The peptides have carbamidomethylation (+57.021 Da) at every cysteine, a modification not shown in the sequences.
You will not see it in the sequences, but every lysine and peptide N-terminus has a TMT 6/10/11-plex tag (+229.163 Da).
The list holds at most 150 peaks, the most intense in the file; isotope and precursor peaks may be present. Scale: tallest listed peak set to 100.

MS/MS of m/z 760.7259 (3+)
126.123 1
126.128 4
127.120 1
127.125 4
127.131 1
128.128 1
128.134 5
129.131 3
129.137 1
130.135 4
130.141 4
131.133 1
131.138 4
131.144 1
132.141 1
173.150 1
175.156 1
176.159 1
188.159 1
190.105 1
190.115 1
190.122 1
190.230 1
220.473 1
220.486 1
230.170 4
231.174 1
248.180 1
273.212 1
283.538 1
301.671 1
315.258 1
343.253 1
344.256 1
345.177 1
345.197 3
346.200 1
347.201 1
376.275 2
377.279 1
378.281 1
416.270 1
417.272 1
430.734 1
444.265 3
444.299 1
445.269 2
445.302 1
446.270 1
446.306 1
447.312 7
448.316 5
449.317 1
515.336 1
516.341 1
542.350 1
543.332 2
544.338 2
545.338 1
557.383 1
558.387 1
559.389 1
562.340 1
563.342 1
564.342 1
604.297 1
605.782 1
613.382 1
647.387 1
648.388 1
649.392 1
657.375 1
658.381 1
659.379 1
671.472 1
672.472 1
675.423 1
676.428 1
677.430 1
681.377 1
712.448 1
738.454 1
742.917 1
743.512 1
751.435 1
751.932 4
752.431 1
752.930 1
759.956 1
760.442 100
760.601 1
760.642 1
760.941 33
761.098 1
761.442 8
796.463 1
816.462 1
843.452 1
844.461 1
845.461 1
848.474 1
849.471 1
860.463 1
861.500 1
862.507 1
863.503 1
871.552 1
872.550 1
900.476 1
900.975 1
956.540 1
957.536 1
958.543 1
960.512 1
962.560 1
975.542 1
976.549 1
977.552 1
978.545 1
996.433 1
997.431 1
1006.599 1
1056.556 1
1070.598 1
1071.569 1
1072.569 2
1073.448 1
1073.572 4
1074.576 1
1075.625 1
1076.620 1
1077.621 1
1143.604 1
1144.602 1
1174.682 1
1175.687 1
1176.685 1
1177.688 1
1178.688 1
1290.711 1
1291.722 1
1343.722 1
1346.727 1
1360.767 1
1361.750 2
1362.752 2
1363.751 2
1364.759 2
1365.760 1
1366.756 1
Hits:
#1 CVDTSM(ox)GLTPLPGLIM(ox)GTR [55%]
Labelled peaks: 860.463 [y8], 430.734 [y8++], 1070.598 [y10], 604.297 [b3], 996.433 [b7], 796.463 [y8-CH4SO], 843.452 [y8-NH3], 956.540 [y9-NH3], 1006.599 [y10-CH4SO], 230.170 [whole tag], 126.123 [tag reporter], 126.128 [tag reporter], 127.120 [tag reporter], 127.125 [tag reporter], 127.131 [tag reporter], 128.128 [tag reporter], 128.134 [tag reporter], 129.131 [tag reporter], 129.137 [tag reporter], 130.135 [tag reporter], 130.141 [tag reporter], 131.133 [tag reporter], 131.138 [tag reporter], 131.144 [tag reporter], 132.141 [tag reporter isotope], 231.174 [whole tag isotope], 997.431 [b7 isotope]
Further peaks fit a co-eluting peptide: DVVNWLDAK/2 at m/z 759.44, with 376.275 [y1], 444.265 [b2], 447.312 [y2], 543.332 [b3], 562.340 [y3], 657.375 [b4], 675.423 [y4], 861.500 [y5], 975.542 [y6], 1071.569 [b7]

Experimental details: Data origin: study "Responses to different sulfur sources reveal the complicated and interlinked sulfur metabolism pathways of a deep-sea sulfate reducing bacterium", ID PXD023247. The sample was obtained from Oceanidesulfovibrio marinus. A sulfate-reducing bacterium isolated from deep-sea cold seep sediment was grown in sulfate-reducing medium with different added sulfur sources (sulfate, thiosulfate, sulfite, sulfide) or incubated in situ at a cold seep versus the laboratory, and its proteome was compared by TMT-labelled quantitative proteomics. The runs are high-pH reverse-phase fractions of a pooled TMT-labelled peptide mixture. Conditions of this sample: run type: fraction series; strain: CS1; material: cells. Protein digestion was performed with trypsin. The fragmentation method was HCD, and the measurements were made on Q Exactive Plus.